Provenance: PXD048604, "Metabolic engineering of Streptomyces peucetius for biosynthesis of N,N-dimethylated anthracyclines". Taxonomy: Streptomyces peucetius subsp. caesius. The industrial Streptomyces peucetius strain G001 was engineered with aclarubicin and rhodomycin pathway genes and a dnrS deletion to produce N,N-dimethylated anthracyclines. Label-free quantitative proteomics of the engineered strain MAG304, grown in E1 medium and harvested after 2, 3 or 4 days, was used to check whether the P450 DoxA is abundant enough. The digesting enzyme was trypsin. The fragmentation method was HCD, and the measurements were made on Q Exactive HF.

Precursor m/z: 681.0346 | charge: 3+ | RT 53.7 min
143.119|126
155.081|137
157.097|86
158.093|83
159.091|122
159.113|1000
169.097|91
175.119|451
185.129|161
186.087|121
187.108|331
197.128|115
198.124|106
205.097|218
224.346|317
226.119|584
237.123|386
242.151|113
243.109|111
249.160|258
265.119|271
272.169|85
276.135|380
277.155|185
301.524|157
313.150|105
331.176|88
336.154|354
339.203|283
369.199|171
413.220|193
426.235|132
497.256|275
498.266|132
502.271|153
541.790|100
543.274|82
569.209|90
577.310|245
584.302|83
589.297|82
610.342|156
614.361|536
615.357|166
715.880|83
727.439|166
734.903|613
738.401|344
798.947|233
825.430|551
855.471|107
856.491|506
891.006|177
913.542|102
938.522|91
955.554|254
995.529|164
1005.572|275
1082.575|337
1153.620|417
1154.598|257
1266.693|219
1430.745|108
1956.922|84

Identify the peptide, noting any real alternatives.
SVSPQLYIASGISGAIQH(cam)R
ID confidence: good, 90%

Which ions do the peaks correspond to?
y(1)-NH3 (158.093), a(2) (159.113), b(2)-H2O (169.097), y(1) (175.119), b(2) (187.108), internal-GAI (242.151), internal-SPQ (313.150), internal-PQL (339.203), y(2) (369.199), y(7)++ (413.220), internal-SPQL (426.235), y(3) (497.256), y(9)++ (498.266), y(10)++ (541.790), y(11)++ (577.310), y(4) (610.342), y(6) (738.401), y(7) (825.430), y(8) (938.522), y(9) (995.529), y(10) (1082.575), y(11) (1153.620), y(12) (1266.693)

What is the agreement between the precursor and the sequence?
Theory gives m/z 681.0324; the error is then +3.3 ppm.

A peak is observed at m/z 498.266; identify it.
m/z 498.266 corresponds to y(9)++, i.e. the last 9 residues (GISGAIQHR), charge 2+.